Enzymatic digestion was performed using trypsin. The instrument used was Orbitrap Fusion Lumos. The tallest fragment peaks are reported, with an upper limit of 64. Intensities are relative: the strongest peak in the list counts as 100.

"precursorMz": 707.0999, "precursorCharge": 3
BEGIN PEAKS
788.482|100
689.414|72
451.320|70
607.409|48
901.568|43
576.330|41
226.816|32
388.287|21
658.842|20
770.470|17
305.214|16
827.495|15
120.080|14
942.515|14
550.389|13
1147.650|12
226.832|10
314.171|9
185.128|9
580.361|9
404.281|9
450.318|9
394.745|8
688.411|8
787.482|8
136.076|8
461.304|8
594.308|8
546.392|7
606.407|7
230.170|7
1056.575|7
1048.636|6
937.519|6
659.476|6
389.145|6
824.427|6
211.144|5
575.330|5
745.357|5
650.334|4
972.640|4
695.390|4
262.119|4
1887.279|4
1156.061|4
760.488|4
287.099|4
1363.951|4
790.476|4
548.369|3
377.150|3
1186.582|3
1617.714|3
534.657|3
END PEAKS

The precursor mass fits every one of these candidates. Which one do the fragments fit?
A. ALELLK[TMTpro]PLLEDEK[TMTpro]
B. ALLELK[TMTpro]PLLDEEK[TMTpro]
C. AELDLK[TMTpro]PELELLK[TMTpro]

ALELLK[TMTpro]PLLEDEK[TMTpro], candidate A. Matches among the b and y ions: 11 for A, 9 for B and 3 for C.

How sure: 99%
Explained peaks: 185.13 b2, 305.21 whole tag, 314.17 b3, 451.32 y1, 580.36 y2, 695.39 y3, 770.47 b11++, 790.48 y8++, 824.43 y4, 937.52 y5, 972.64 b6, 1147.65 y7